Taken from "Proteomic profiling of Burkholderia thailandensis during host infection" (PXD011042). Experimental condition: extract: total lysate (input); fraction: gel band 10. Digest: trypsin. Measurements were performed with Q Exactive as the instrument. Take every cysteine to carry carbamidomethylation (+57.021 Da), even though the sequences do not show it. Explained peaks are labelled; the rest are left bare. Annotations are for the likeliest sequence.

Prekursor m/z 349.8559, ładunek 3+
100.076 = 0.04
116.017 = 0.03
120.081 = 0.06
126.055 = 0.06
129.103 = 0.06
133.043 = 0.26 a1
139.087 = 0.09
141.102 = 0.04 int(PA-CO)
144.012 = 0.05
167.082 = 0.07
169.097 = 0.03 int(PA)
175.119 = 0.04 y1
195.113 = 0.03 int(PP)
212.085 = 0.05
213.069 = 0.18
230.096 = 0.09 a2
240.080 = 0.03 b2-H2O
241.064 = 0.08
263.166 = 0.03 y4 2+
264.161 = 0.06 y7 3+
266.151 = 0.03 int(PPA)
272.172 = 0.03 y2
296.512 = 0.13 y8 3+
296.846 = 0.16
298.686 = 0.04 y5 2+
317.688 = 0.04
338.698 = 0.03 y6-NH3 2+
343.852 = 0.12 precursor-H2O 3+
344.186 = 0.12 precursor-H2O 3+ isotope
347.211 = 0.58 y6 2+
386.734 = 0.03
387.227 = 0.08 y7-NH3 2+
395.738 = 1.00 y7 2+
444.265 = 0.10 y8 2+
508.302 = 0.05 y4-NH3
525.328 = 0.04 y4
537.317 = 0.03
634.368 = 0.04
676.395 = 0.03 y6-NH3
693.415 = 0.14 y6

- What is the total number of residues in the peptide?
  Its length is 9 residues.

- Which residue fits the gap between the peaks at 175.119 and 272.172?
  Between the peaks lies a gap of 97.053, matching proline (P), for which the residue mass is 97.053.

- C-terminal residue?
  Arginine, symbol R.

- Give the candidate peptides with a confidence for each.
  CPPPAPRPR, probability 0.99